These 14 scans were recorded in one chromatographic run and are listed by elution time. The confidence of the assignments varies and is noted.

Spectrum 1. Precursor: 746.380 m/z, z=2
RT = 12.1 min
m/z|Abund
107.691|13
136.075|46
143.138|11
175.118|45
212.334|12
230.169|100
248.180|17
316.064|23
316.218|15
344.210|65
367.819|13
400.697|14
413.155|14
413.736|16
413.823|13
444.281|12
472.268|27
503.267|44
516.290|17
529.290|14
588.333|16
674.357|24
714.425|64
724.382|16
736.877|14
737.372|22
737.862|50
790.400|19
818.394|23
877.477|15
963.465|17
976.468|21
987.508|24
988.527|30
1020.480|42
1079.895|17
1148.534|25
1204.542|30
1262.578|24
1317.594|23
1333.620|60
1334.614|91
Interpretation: [TMT6plex]-NQGSW[Oxidation]GTGGNIR
P(correct): 0.75
Ion assignments:
175.118: y1
516.290: y5
674.357: y7
963.465: y9
1020.480: y10
1148.534: y11
344.210: b1
472.268: b2
529.290: b3
818.394: b5
976.468: b7
1204.542: b10
316.218: a1
444.281: a2
790.400: a5
737.372: precursor-18^2
737.862: precursor-17^2
230.169: tag ion

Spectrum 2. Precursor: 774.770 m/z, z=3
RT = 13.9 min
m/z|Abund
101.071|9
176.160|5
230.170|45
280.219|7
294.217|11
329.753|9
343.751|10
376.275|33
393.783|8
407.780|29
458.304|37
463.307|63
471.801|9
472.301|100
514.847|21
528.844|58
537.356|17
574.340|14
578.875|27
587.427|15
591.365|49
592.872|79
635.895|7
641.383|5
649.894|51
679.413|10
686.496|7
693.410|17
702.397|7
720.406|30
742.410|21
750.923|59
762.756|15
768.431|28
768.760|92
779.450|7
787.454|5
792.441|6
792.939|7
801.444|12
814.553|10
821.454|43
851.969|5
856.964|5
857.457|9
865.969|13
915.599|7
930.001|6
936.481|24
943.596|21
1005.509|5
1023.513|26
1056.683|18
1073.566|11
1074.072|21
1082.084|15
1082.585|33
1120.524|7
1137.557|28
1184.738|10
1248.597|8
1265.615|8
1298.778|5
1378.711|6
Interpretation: [TMT6plex]-K[TMT6plex]VQELQNSDTEQSK[TMT6plex] picked at isotope +1
P(correct): 0.99
Theoretical neutral mass: 2320.2843 Da
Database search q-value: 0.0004
Source protein: RNA cytosine-C(5)-methyltransferase NSUN2 (NSUN2, Q5ZLV4)
Species: Gallus gallus
Ion assignments:
376.275: y1
463.307: y2
591.365: y3
720.406: y4
821.454: y5
936.481: y6
1023.513: y7
1137.557: y8
1265.615: y9
1378.711: y10
587.427: b1
294.217: b1^2
686.496: b2
343.751: b2^2
814.553: b3
407.780: b3^2
943.596: b4
472.301: b4^2
1056.683: b5
528.844: b5^2
1184.738: b6
592.872: b6^2
1298.778: b7
649.894: b7^2
693.410: b8^2
750.923: b9^2
801.444: b10^2
865.969: b11^2
930.001: b12^2
574.340: y3-17
702.397: y4-18
1005.509: y7-18
1120.524: y8-17
1248.597: y9-17
641.383: b7-17^2
742.410: b9-17^2
792.441: b10-18^2
792.939: b10-17^2
856.964: b11-18^2
857.457: b11-17^2
915.599: a4
768.431: precursor-18^3
768.760: precursor-17^3
101.071: Imm-Q
230.170: tag ion

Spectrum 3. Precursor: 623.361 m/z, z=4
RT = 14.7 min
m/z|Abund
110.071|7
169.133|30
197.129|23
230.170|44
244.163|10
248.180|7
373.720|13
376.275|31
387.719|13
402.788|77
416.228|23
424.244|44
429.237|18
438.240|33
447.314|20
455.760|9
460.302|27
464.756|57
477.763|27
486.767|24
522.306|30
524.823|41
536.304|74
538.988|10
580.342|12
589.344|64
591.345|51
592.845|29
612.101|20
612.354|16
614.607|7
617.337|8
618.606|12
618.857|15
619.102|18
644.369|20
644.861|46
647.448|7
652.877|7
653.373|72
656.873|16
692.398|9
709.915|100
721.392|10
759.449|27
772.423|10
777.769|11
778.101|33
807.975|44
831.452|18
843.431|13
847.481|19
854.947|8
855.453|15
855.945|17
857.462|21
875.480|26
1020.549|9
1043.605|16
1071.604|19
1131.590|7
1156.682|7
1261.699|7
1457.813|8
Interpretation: [TMT6plex]-REATSTPVLQEEDK[TMT6plex]AK[TMT6plex] picked at isotope +1
P(correct): 0.99
Theoretical neutral mass: 2488.4106 Da
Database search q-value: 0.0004
Source protein: Protein disulfide-isomerase A3 (PDIA3, Q8JG64)
Species: Gallus gallus
Ion assignments:
376.275: y1
447.314: y2
402.788: y3^2
460.302: y4^2
524.823: y5^2
589.344: y6^2
653.373: y7^2
709.915: y8^2
759.449: y9^2
807.975: y10^2
538.988: y10^3
387.719: b5^2
875.480: b6
438.240: b6^2
486.767: b7^2
1071.604: b8
536.304: b8^2
592.845: b9^2
656.873: b10^2
721.392: b11^2
843.431: b13^2
580.342: y6-18^2
644.369: y7-18^2
644.861: y7-17^2
857.462: b6-18
429.237: b6-18^2
477.763: b7-18^2
847.481: a6
1043.605: a8
618.606: precursor-18^4
618.857: precursor-17^4
169.133: int(PV-28)
197.129: int(PV)
230.170: tag ion
619.102: precursor-17^4+i

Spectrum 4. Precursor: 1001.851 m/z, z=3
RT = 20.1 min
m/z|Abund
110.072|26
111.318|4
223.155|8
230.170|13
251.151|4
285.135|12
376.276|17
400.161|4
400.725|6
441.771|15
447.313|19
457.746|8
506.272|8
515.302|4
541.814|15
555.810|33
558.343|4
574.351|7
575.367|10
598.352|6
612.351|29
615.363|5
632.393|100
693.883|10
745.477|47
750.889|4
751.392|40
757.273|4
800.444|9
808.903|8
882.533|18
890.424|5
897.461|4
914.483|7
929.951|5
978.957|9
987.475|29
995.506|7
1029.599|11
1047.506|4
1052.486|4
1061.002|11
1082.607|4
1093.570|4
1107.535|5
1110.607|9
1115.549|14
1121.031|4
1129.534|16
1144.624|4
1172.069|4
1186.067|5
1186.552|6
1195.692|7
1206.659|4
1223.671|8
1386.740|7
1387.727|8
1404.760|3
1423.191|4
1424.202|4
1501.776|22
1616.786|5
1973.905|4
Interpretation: [TMT6plex]-TSRPENPVIYNN[Deamidated]NEDFHIGQAK[TMT6plex] picked at isotope +1
P(correct): 0.60
Could also be: [TMT6plex]-TSRPENPVIYN[Deamidated]NNEDFHIGQAK[TMT6plex] picked at isotope +1, 0.15; [TMT6plex]-TSRPENPVIYNNN[Deamidated]EDFHIGQAK[TMT6plex] picked at isotope +1, 0.10
Source protein: Transketolase (TKT, F1P1A5)
Species: Gallus gallus
Ion assignments for the first candidate:
376.276: y1
447.313: y2
575.367: y3
632.393: y4
745.477: y5
882.533: y6
441.771: y6^2
1029.599: y7
515.302: y7^2
1144.624: y8
1387.727: y10
1616.786: y12
808.903: y12^2
890.424: y13^2
574.351: b3
800.444: b5
400.725: b5^2
914.483: b6
457.746: b6^2
506.272: b7^2
1110.607: b8
555.810: b8^2
1223.671: b9
612.351: b9^2
1386.740: b10
693.883: b10^2
929.951: b14^2
1973.905: b15
987.475: b15^2
1061.002: b16^2
1129.534: b17^2
1186.067: b18^2
558.343: y3-17
615.363: y4-17
897.461: b6-17
1093.570: b8-17
1206.659: b9-17
978.957: b15-17^2
1052.486: b16-17^2
1121.031: b17-17^2
1082.607: a8
1195.692: a9
995.506: precursor-18^3
1501.776: precursor^2
223.155: int(HI-28)
251.151: int(HI)
285.135: int(FH)
400.161: int(DFH)
110.072: Imm-H
230.170: tag ion

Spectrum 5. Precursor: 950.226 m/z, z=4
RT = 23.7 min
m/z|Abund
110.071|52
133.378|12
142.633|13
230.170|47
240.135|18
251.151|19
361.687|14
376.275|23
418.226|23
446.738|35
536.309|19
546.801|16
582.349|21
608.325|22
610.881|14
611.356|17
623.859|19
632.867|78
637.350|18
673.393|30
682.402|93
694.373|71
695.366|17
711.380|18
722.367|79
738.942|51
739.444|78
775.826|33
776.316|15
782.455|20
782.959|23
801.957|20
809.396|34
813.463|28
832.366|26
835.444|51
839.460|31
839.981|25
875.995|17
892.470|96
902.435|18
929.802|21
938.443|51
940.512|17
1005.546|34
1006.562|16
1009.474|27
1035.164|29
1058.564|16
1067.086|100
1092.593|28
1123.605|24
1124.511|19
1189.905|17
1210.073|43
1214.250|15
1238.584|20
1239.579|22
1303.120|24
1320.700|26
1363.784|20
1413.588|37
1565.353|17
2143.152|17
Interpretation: [TMT6plex]-SAGYGGLGLSVEGPSK[TMT6plex]VDIHC[Carbamidomethyl]EDAEDGTC[Carbamidomethyl]K[TMT6plex] picked at isotope +2
P(correct): 0.99
Theoretical neutral mass: 3794.8700 Da
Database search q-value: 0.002
Source protein: CgABP260 (Q90WF0)
Species: Gallus gallus
Ion assignments:
376.275: y1
536.309: y2
637.350: y3
694.373: y4
809.396: y5
938.443: y6
1009.474: y7
1124.511: y8
1413.588: y10
775.826: y11^2
832.366: y12^2
1210.073: y17^2
1238.584: y18^2
1303.120: y19^2
608.325: b4
722.367: b6
835.444: b7
892.470: b8
1005.546: b9
1092.593: b10
1320.700: b12
1067.086: b18^2
1123.605: b19^2
929.802: b23^3
1058.564: b18-17^2
251.151: int(IH)
110.071: Imm-H
230.170: tag ion

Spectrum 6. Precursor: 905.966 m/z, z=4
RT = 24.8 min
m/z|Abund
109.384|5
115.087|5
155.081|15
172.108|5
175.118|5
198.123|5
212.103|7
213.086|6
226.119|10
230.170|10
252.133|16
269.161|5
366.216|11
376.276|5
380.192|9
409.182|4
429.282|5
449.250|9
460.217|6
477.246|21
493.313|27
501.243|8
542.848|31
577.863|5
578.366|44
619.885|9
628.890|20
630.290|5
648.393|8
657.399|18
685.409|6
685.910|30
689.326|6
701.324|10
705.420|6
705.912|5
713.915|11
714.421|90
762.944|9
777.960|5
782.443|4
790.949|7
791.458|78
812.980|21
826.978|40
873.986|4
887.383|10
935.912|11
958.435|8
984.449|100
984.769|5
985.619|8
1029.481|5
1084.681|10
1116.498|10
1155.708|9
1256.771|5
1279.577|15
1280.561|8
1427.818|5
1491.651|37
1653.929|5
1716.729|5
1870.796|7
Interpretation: [TMT6plex]-K[TMT6plex]QAAQVATGGGPGAPPGPQPDYSAAWAEYYR picked at isotope +1
P(correct): 0.99
Theoretical neutral mass: 3618.8261 Da
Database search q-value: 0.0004
Source protein: Far upstream element-binding protein 2 (KHSRP, Q8UVD9)
Species: Gallus gallus
Ion assignments:
175.118: y1
501.243: y3
630.290: y4
701.324: y5
958.435: y7
1029.481: y8
1116.498: y9
1279.577: y10
1491.651: y12
887.383: y15^2
935.912: y16^2
984.449: y17^2
429.282: b4^2
985.619: b5
493.313: b5^2
1084.681: b6
542.848: b6^2
1155.708: b7
578.366: b7^2
1256.771: b8
628.890: b8^2
657.399: b9^2
685.910: b10^2
1427.818: b11
714.421: b11^2
762.944: b12^2
791.458: b13^2
826.978: b14^2
619.885: b8-18^2
648.393: b9-18^2
705.420: b11-18^2
705.912: b11-17^2
782.443: b13-18^2
155.081: int(GP)
198.123: int(PQ-28)
212.103: int(GGP)
213.086: int(PD)
226.119: int(PQ)
252.133: int(PPG)
380.192: int(PGPQ)
477.246: int(PPGPQ)
230.170: tag ion

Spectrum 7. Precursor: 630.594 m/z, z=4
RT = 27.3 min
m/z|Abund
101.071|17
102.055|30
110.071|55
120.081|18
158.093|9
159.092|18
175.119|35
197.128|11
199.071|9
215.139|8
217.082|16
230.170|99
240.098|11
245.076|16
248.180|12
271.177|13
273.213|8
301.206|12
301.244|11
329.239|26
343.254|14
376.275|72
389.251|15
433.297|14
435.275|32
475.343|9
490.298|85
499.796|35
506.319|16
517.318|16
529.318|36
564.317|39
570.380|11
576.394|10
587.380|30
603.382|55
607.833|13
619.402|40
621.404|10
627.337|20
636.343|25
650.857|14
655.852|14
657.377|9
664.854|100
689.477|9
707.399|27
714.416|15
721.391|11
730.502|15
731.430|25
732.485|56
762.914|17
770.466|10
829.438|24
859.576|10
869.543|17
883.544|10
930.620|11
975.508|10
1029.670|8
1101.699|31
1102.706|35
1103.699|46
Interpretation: [TMT6plex]-LYIIHEESGGLTDEQITTLR picked at isotope +2
P(correct): 0.99
Theoretical neutral mass: 2516.3325 Da
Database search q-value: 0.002
Source protein: FH2 domain-containing protein (LOC419333, A0A8V0YTC8)
Species: Gallus gallus
Ion assignments:
175.119: y1
389.251: y3
490.298: y4
603.382: y5
975.508: y8
343.254: b1
506.319: b2
619.402: b3
732.485: b4
869.543: b5
435.275: b5^2
499.796: b6^2
564.317: b7^2
607.833: b8^2
636.343: b9^2
664.854: b10^2
721.391: b11^2
829.438: b13^2
158.093: y1-17
271.177: y2-17
714.416: y6-17
627.337: b9-18^2
655.852: b10-18^2
762.914: b12-18^2
197.128: int(LT-18)
199.071: int(ES-18)
215.139: int(LT)
217.082: int(ES)
245.076: int(DE)
101.071: Imm-Q
102.055: Imm-E
110.071: Imm-H
230.170: tag ion

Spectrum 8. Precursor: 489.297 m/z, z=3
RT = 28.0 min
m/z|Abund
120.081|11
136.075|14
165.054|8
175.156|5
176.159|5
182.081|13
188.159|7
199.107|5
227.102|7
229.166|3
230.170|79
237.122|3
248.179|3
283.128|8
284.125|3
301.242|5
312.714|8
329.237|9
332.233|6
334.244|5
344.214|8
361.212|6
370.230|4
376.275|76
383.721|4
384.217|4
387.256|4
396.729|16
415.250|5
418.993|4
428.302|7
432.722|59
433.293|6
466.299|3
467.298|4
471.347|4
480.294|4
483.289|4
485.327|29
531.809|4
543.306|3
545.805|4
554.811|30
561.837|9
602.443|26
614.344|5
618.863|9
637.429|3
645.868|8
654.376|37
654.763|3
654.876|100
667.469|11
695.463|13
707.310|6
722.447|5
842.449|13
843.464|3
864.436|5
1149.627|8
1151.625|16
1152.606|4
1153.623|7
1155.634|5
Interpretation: [TMT6plex]-NAAGALDLLK[TMT6plex] + a sodium ion in place of a proton (+21.982 Da) (site open)
P(correct): 0.90
Ion assignments:
376.275: y1
602.443: y3
370.230: y4^2
561.837: y9^2
344.214: b1
415.250: b2
543.306: b4
614.344: b5
864.436: b7
471.347: y2-18
387.256: a2
483.289: precursor-18^3
230.170: tag ion

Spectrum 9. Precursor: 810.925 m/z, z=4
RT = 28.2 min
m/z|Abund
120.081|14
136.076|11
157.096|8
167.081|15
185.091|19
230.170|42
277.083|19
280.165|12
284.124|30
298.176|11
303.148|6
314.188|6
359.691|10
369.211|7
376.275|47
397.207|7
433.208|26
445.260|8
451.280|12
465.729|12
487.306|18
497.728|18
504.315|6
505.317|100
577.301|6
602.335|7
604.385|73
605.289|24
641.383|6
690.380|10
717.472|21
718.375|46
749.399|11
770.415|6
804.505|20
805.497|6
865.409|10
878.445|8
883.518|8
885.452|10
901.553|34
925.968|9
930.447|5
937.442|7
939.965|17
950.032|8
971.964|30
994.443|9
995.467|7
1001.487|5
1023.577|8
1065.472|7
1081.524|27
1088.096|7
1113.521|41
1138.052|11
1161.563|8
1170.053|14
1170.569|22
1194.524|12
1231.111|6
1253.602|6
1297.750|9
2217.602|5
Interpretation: [TMT6plex]-SQC[Carbamidomethyl]IM[Oxidation]EAEFDEK[TMT6plex]PADLPSLVEK[TMT6plex] picked at isotope +1
P(correct): 0.99
Theoretical neutral mass: 3238.6710 Da
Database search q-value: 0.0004
Source protein: Albumin (ALB, P19121)
Species: Gallus gallus
Ion assignments:
376.275: y1
505.317: y2
604.385: y3
717.472: y4
804.505: y5
901.553: y6
451.280: y6^2
1297.750: y10
1023.577: y14^2
1088.096: y15^2
445.260: b2
605.289: b3
718.375: b4
865.409: b5
994.443: b6
1194.524: b8
971.964: b12^2
1113.521: b15^2
1170.053: b16^2
487.306: y2-18
883.518: y12-18^2
930.447: b6-64
1001.487: b7-64
1161.563: b16-17^2
1253.602: b18-17^2
577.301: a3
690.380: a4
157.096: int(PS-28)
167.081: int(PS-18)
185.091: int(PS)
277.083: int(M[Oxidation]E)
280.165: int(LPS-18)
284.124: int(PAD)
298.176: int(LPS)
397.207: int(PADL)
602.335: int(DEK[TMT6plex])
641.383: int(K[TMT6plex]PAD)
749.399: int(FDEK[TMT6plex])
120.081: Imm-F
230.170: tag ion

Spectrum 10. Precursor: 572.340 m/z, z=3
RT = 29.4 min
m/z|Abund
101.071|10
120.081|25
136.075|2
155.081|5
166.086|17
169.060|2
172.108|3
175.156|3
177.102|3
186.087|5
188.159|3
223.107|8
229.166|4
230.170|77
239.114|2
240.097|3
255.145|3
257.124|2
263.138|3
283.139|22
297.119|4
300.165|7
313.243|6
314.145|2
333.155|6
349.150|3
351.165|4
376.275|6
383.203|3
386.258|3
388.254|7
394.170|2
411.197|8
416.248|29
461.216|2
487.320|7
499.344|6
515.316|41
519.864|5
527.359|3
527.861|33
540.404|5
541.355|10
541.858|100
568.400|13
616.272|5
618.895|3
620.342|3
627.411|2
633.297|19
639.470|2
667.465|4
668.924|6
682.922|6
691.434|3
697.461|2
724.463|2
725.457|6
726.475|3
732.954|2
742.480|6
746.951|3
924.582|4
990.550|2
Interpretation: [TMT6plex]-WVPIK[TMT6plex]PGQQGF
P(correct): 0.99
Theoretical neutral mass: 1713.9972 Da
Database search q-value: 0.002
Termini: one end was not made by the enzyme
Ion assignments:
166.086: y1
223.107: y2
351.165: y3
633.297: y6
990.550: y7
416.248: b1
515.316: b2
725.457: b4
541.858: b5^2
618.895: b7^2
682.922: b8^2
746.951: b9^2
333.155: y3-18
461.216: y4-18
616.272: y6-17
388.254: a1
487.320: a2
697.461: a4
155.081: int(PG)
186.087: int(GQ)
257.124: int(QQ)
283.139: int(PGQ)
314.145: int(GQQ)
411.197: int(PGQQ)
568.400: int(PIK[TMT6plex])
667.465: int(VPIK[TMT6plex])
101.071: Imm-Q
120.081: Imm-F
230.170: tag ion

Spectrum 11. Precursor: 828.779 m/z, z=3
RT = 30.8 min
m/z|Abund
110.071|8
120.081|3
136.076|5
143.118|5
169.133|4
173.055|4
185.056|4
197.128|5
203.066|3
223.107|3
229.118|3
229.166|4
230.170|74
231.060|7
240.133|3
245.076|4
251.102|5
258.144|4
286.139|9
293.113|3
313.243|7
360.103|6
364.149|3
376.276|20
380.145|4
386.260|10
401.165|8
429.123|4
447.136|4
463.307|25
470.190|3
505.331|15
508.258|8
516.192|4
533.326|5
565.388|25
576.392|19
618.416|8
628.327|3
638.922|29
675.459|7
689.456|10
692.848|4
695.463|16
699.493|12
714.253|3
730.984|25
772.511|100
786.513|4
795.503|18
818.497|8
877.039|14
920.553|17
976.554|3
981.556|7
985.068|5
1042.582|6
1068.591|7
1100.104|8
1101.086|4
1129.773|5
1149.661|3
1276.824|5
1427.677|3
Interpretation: DGIDDESYEAIFK[TMT6plex]PVISK[TMT6plex]
P(correct): 0.99
Theoretical neutral mass: 2483.3201 Da
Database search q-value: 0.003
Source protein: Histone deacetylase 1 (HDAC1, P56517)
Species: Gallus gallus
Ion assignments:
376.276: y1
463.307: y2
576.392: y3
675.459: y4
772.511: y5
1129.773: y6
565.388: y6^2
638.922: y7^2
695.463: y8^2
730.984: y9^2
795.503: y10^2
877.039: y11^2
920.553: y12^2
985.068: y13^2
1042.582: y14^2
1100.104: y15^2
173.055: b2
286.139: b3
401.165: b4
516.192: b5
976.554: y13-17^2
714.253: b7-18
258.144: a3
169.133: int(PV-28)
197.128: int(PV)
203.066: int(DD-28)
223.107: int(SY-28)
229.118: int(ID)
231.060: int(DD)
245.076: int(DE)
251.102: int(SY)
293.113: int(YE)
360.103: int(DDE)
364.149: int(YEA)
380.145: int(ESY)
447.136: int(DDES)
505.331: int(FK[TMT6plex])
618.416: int(IFK[TMT6plex])
689.456: int(AIFK[TMT6plex])
120.081: Imm-F
136.076: Imm-Y
230.170: tag ion

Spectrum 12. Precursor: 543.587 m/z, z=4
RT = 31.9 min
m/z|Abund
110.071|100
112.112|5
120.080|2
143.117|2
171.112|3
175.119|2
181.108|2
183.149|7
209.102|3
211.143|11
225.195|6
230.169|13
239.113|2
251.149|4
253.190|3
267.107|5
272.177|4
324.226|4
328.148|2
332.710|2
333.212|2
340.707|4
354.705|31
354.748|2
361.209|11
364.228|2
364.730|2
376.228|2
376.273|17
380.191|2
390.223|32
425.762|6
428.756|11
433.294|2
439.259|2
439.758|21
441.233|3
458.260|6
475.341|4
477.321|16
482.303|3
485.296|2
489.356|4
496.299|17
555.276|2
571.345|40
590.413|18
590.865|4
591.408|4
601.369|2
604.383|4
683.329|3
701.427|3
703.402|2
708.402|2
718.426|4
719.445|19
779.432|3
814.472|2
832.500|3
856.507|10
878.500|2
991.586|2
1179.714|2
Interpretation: [TMT6plex]-MPIHAVIPLLHELTK[TMT6plex] picked at isotope +1
P(correct): 0.99
Theoretical neutral mass: 2169.3113 Da
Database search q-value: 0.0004
Ion assignments:
376.273: y1
477.321: y2
719.445: y4
856.507: y5
428.756: y5^2
485.296: y6^2
1179.714: y8
361.209: b1
458.260: b2
571.345: b3
708.402: b4
354.705: b4^2
779.432: b5
390.223: b5^2
878.500: b6
439.758: b6^2
991.586: b7
496.299: b7^2
601.369: b9^2
701.427: y4-18
333.212: a1
143.117: int(AV-28)
171.112: int(AV)
181.108: int(HA-28)
183.149: int(PI-28)
209.102: int(HA)
211.143: int(PI)
239.113: int(HE-28)
251.149: int(IH)
267.107: int(HE)
324.226: int(IPL)
380.191: int(LHE)
110.071: Imm-H
230.169: tag ion

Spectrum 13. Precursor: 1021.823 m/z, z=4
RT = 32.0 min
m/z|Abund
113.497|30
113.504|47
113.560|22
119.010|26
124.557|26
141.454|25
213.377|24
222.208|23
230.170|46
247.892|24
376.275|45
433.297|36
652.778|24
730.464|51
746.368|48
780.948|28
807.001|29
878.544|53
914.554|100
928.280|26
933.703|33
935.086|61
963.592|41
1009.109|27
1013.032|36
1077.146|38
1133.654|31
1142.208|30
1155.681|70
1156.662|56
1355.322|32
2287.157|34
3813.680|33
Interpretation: [TMT6plex]-VGLTSVGPPLRPPAAILGPEGTPVGTVTSGC[Carbamidomethyl]PSPSLGK[TMT6plex] picked at isotope +2
P(correct): 0.60
Ion assignments:
376.275: y1
433.297: y2
730.464: y5
914.554: y7
878.544: b16^2
935.086: b17^2
963.592: b18^2
1155.681: b22^2
230.170: tag ion

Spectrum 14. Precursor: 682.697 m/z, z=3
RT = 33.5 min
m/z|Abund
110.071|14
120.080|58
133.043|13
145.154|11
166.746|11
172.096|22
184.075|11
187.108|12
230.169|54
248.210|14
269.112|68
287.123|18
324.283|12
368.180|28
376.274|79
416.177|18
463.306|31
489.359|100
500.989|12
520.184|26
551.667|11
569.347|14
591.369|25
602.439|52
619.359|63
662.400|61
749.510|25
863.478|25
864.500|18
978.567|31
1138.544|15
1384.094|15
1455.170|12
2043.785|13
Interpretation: [TMT6plex]-FIEPFC[Carbamidomethyl]N[Deamidated]FVAQSK[TMT6plex]
P(correct): 0.90
Theoretical neutral mass: 2045.0698 Da
Ion assignments:
376.274: y1
463.306: y2
591.369: y3
662.400: y4
619.359: b3
863.478: b5
1138.544: b7
520.184: int(PFC[Carbamidomethyl]N[Deamidated])
120.080: Imm-F
133.043: Imm-C(cam)
230.169: tag ion

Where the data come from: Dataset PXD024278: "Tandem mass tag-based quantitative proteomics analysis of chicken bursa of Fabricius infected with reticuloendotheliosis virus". Source species: Gallus gallus. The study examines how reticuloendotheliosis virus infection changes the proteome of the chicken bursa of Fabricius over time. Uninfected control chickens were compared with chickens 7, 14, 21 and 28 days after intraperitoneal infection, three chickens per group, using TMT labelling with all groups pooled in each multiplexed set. The sample: strain: specific-pathogen-free chicken; material: bursa of Fabricius; fraction: 8. Enzyme used for proteolysis: trypsin. Fragmentation was carried out by HCD, with Q Exactive Plus as the instrument.